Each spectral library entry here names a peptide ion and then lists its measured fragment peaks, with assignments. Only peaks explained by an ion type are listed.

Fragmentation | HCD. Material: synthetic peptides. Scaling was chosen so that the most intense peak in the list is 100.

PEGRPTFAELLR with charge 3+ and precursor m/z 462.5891
102.055 3 immonium E
112.087 7 immonium R-NH3
120.081 30 immonium F
158.093 8 y1-NH3
175.119 51 y1
199.108 27 a2
199.180 6 int LL-CO
214.130 9 int GR
227.103 5 b2
227.176 4 int LL
271.177 10 y2-NH3
288.204 7 y2
343.172 16 int EGR
401.287 19 y3
423.198 4 b4-NH3
473.771 8 y8(2+)
530.330 14 y4
543.308 6 y9-NH3(2+)
546.255 5 int PTFAE
580.332 49 y10(2+)
601.367 22 y5
620.318 3 b6-H2O
635.852 15 y11-H2O(2+)
644.854 100 y11(2+)
659.340 3 int PTFAEL
748.435 16 y6
849.484 9 y7
946.536 45 y8
985.481 6 b9
Reliability: 0.99

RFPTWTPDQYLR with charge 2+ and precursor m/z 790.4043
112.087 2 immonium R-NH3
136.075 3 immonium Y
157.109 11 y1-H2O
175.119 19 y1
271.176 4 y2-NH3
276.181 3 a2
287.149 3 b2-NH3
288.203 2 y2
304.177 10 b2
434.240 3 y3-NH3
502.274 2 b4
561.312 2 y4-H2O
562.301 2 y4-NH3
565.276 2 b9(2+)
579.325 71 y4
646.814 4 b10(2+)
688.367 4 b5
703.353 2 b11(2+)
712.348 5 y11(2+)
774.379 4 y6-NH3
781.406 21 precursor-H2O(2+)
781.893 100 precursor-NH3(2+)
892.450 3 y7
984.455 2 b8-NH3
1001.484 61 b8
1078.517 3 y8
1129.524 5 b9
1276.636 12 y10
1292.590 5 b10
1377.697 3 a11
1405.686 10 b11
1423.704 10 y11
Reliability: 0.99